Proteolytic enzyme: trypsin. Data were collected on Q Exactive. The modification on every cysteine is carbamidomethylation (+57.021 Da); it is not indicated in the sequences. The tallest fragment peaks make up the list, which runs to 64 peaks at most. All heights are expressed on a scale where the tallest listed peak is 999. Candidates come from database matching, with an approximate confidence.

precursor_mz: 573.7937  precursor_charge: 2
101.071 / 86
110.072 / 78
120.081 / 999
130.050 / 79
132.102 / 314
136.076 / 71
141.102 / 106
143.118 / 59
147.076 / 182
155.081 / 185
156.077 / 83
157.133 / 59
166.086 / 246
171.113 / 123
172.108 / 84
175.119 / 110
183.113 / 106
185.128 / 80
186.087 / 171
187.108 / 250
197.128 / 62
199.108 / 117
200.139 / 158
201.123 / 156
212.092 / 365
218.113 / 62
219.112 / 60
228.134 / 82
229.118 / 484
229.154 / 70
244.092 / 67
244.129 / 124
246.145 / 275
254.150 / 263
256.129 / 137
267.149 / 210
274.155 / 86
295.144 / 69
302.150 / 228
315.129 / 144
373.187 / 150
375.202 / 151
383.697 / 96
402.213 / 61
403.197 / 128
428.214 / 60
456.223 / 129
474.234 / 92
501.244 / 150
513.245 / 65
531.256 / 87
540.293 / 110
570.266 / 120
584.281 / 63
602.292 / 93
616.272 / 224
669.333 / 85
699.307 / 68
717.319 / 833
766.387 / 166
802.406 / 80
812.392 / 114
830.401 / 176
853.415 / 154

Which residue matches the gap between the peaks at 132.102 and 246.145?
With a residue mass of 114.043, asparagine (N) matches the gap of 114.043.

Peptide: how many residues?
12 residues.

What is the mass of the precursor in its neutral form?
1145.573 Da [(m/z − 1.00728) × 2].

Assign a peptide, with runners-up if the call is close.
1) TPGFAGADLANL: confident

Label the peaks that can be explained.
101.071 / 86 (none)
110.072 / 78 (none)
120.081 / 999 (immonium F)
130.050 / 79 (none)
132.102 / 314 (y1)
136.076 / 71 (none)
141.102 / 106 (none)
143.118 / 59 (none)
147.076 / 182 (none)
155.081 / 185 (int(PG))
156.077 / 83 (none)
157.133 / 59 (int(LA-CO))
166.086 / 246 (none)
171.113 / 123 (a2)
172.108 / 84 (none)
175.119 / 110 (none)
183.113 / 106 (none)
185.128 / 80 (int(LA))
186.087 / 171 (int(AN))
187.108 / 250 (none)
197.128 / 62 (none)
199.108 / 117 (b2)
200.139 / 158 (none)
201.123 / 156 (none)
212.092 / 365 (none)
218.113 / 62 (none)
219.112 / 60 (int(FA))
228.134 / 82 (a3)
229.118 / 484 (y2-NH3)
229.154 / 70 (none)
244.092 / 67 (int(GAD))
244.129 / 124 (none)
246.145 / 275 (y2)
254.150 / 263 (none)
256.129 / 137 (b3)
267.149 / 210 (none)
274.155 / 86 (none)
295.144 / 69 (none)
302.150 / 228 (int(PGF))
315.129 / 144 (int(AGAD))
373.187 / 150 (int(PGFA))
375.202 / 151 (a4)
383.697 / 96 (none)
402.213 / 61 (none)
403.197 / 128 (b4)
428.214 / 60 (none)
456.223 / 129 (b5-H2O)
474.234 / 92 (b5)
501.244 / 150 (int(PGFAGA))
513.245 / 65 (b6-H2O)
531.256 / 87 (b6)
540.293 / 110 (none)
570.266 / 120 (none)
584.281 / 63 (b7-H2O)
602.292 / 93 (b7)
616.272 / 224 (none)
669.333 / 85 (none)
699.307 / 68 (b8-H2O)
717.319 / 833 (b8)
766.387 / 166 (none)
802.406 / 80 (a9)
812.392 / 114 (b9-H2O)
830.401 / 176 (b9)
853.415 / 154 (none)

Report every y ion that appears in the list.
y1 and y2.